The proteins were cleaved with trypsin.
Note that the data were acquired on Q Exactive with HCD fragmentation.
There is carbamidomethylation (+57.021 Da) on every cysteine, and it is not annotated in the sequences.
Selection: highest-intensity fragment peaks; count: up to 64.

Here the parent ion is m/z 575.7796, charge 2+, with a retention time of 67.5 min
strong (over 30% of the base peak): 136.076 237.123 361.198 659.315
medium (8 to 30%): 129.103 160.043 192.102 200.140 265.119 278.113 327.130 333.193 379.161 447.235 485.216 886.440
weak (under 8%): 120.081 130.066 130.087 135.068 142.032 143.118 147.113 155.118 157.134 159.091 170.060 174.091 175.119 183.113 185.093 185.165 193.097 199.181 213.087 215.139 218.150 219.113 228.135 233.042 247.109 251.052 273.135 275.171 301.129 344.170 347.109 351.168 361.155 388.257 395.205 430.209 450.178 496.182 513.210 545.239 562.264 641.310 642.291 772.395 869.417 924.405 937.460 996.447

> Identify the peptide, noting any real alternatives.
TYNIPDNWK (almost certain)

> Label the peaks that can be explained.
129.103 y1-H2O
130.087 y1-NH3
136.076 imm(Y)
147.113 y1
159.091 imm(W)
185.093 internal PD-CO
200.140 internal NI-CO
213.087 internal PD
228.135 internal NI
237.123 a2
247.109 b2-H2O
265.119 b2
273.135 internal NW-CO
278.113 internal YN
301.129 internal NW
327.130 internal PDN
333.193 y2
351.168 a3
361.155 b3-H2O
379.161 b3
430.209 y3-NH3
447.235 y3
513.210 internal PDNW
545.239 y4-NH3
562.264 y4
641.310 y5-H2O
642.291 y5-NH3
659.315 y5
772.395 y6
869.417 y7-NH3
886.440 y7

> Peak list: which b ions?
b2 and b3.

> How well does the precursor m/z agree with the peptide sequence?
Expected m/z 575.7800; deviation -0.7 ppm.

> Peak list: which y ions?
y1, y2, y3, y4, y5, y6 and y7.